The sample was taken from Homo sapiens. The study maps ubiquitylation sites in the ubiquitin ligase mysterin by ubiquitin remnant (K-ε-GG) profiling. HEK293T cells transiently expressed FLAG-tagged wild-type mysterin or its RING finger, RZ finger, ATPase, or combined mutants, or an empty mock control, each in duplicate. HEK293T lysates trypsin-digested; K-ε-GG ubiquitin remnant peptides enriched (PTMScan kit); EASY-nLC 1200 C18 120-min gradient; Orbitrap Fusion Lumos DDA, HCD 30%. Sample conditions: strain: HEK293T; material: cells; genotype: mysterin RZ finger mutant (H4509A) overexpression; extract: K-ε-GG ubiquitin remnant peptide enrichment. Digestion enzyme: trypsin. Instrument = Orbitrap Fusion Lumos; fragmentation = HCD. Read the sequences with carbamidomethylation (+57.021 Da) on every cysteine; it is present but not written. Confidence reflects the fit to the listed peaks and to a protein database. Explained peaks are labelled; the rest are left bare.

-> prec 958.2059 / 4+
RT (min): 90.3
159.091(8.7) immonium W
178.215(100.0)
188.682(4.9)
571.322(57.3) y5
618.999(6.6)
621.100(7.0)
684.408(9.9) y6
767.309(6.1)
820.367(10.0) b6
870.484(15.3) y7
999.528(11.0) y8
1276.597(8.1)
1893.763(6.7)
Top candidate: MSMK[+114.0429]EVDEQMLNVQNK[+114.0429]NSSYFVEWIPNNVK 0.35
Neutral mass: 3828.794 Da